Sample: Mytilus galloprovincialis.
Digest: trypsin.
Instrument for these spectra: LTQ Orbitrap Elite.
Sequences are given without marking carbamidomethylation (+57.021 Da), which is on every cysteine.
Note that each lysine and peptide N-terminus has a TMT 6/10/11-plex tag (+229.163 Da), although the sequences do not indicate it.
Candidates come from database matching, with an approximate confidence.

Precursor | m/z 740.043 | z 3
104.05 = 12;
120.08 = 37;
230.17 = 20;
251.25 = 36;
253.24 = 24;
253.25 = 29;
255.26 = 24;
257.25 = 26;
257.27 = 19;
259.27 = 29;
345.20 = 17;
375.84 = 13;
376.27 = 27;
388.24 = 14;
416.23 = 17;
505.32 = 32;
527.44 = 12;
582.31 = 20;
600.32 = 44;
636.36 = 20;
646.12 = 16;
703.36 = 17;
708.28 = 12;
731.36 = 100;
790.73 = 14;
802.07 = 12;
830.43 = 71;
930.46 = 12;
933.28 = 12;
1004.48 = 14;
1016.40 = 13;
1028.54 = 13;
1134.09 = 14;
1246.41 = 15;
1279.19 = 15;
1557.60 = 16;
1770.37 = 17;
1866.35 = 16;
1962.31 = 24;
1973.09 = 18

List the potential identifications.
{"DAPSMVLEFTDFMEK": "99%"}

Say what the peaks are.
104.05 immonium M | 120.08 immonium F | 230.17 whole tag | 345.20 b1 | 376.27 y1 | 388.24 a2 | 416.23 b2 | 505.32 y2 | 582.31 b4-18 | 600.32 b4 | 636.36 y3 | 703.36 a5 | 731.36 b5 | 830.43 b6

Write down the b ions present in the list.
b1, b2, b4, b5 and b6.

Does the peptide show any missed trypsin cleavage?
There are none.

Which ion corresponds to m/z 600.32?
The identity of the m/z 600.32 peak is b4: the first 4 residues (DAPS), charge 1+.

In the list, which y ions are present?
y1, y2 and y3.